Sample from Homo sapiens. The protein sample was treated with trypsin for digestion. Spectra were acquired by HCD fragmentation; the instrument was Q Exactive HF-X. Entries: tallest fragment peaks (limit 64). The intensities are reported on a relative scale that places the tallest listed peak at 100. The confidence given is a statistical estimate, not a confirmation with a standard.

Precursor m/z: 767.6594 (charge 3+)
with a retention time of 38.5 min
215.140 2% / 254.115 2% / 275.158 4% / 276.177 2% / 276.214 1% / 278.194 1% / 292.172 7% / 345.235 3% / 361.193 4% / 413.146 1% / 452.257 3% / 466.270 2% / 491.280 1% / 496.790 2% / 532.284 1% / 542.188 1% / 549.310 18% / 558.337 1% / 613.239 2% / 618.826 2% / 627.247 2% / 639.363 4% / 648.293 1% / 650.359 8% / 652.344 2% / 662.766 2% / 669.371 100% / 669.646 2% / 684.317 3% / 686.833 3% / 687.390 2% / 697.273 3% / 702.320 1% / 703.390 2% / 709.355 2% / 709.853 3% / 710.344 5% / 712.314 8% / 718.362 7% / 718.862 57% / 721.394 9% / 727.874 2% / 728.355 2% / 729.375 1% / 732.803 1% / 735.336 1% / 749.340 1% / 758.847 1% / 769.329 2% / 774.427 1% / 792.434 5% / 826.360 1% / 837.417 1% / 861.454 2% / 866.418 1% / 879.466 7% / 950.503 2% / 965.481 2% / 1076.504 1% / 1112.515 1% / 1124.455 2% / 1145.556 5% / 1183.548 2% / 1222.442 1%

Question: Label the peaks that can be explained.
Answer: 452.257 (y4); 549.310 (y5 +P); 275.158 (y5^2+); 650.359 (y6 +T); 721.394 (y7 +A); 792.434 (y8 +A); 879.466 (y9 +S); 950.503 (y10 +A); 292.172 (b2 +R[Label:13C(6)]E); 613.239 (b5 +S[Phospho]PG); 712.314 (b6 +V); 769.329 (b7 +G); 826.360 (b8 +G); 532.284 (y5-NH3); 703.390 (y7-H2O); 774.427 (y8-H2O); 861.454 (y9-H2O); 1124.455 (b12-H3PO4); 627.247 (b13-H3PO4^2+); 662.766 (b14-H3PO4^2+); 684.317 (a6)

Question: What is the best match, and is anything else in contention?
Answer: R[Label:13C(6)]ES[Phospho]PGVGGGS[Phospho]GDEASAATPPSSR[Label:13C(6)] (0.99)

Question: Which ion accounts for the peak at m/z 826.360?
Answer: m/z 826.360 corresponds to b8, i.e. the first 8 residues (RESPGVGG), charge 1+.